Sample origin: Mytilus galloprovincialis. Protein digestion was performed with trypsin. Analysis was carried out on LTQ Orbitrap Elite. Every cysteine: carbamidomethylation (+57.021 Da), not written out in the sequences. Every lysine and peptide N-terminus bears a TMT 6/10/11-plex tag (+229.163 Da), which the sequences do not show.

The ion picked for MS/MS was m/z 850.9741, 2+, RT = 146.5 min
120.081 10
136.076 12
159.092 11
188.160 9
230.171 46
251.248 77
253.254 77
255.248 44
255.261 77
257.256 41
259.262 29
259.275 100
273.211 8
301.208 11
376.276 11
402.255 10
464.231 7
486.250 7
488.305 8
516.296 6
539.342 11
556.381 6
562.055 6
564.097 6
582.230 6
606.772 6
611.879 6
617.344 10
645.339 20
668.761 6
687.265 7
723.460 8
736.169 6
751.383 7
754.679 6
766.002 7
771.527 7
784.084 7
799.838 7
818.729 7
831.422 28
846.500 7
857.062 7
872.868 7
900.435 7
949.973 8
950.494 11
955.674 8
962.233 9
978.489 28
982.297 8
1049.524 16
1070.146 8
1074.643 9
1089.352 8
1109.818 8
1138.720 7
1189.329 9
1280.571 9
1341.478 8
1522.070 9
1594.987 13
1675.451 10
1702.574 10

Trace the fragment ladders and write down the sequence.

The precursor has m/z 850.9741 and charge 2+, which gives a neutral mass of 1699.934 Da.

The y ladder begins at 19.018 (water plus a proton) and is read from the C-terminus:
y1 376.276: +357.258 = K(+229.16)
y2 539.342: +163.066 = Y
y4 723.460: +184.118 = a gap (could be A + L/I, in either order)
Last y ion to whole peptide (MH+): 977.48 = a gap of unknown composition

The b ions, taken from the N-terminus, build up from a proton (1.007):
b1 301.208: +300.201 = A with the terminal +229.16
b2 402.255: +101.047 = T
b3 516.296: +114.041 = N
b4 645.339: +129.043 = E
b5 831.422: +186.083 = W
b6 978.489: +147.067 = F
b7 1049.524: +71.035 = A
From the final b ion to the whole peptide (MH+ minus water): 633.41 = a gap of unknown composition

The complement of y 539.342 lies 113.08 from b 1049.524: L/I

Peptide: ATNEWFAIYK | calculated mass: 1699.934 Da. These steps cannot tell L from I.

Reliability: high, 99%
Peaks accounted for: y_1 at 376.28; y_2 at 539.34; y_4 at 723.46; b_1 at 301.21; b_2 at 402.26; b_3 at 516.30; b_4 at 645.34; b_5 at 831.42; b_6 at 978.49; b_7 at 1049.52; a_1 at 273.21; a_3 at 488.31; a_4 at 617.34; a_6 at 950.49; imm. F at 120.08; imm. Y at 136.08; imm. W at 159.09; whole tag at 230.17